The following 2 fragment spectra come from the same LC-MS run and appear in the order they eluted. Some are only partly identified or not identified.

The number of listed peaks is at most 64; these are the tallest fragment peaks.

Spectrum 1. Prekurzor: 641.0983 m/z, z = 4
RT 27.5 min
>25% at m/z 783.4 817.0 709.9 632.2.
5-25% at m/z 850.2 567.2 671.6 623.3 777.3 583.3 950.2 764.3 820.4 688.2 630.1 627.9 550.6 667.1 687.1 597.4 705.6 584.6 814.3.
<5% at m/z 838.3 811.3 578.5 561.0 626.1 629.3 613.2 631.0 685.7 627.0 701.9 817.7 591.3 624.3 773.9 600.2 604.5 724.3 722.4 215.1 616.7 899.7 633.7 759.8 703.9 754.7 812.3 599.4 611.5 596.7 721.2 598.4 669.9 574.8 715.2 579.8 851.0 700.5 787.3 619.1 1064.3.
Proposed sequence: LTGYDITVPLAKGENFHSITKEK [medium, 80%]
Fragment ions:
783.4 y21^3+
817.0 y22^3+
850.2 y15^2+
567.2 y15^3+
671.6 y18^3+
950.2 y17^2+
550.6 b5
705.6 y6
899.7 y16^2+
1064.3 y19^2+

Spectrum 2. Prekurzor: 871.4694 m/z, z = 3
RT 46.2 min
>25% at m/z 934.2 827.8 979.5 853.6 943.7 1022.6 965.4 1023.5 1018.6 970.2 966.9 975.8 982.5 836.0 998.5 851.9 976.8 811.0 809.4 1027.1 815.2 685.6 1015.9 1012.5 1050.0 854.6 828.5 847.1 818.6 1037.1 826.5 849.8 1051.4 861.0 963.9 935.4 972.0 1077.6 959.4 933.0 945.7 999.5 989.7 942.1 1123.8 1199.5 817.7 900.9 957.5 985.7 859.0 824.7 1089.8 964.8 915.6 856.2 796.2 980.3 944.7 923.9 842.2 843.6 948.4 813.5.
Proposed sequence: no peptide assigned

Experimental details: The study covers Mesomycoplasma hyopneumoniae J and Mesomycoplasma hyopneumoniae 7448. Experimental condition: strain: 7448; treatment: control (no stress). Proteolysis: trypsin. Note that the data were acquired on LTQ Orbitrap Elite with CID fragmentation. Fragment m/z values are accurate only to about 0.5.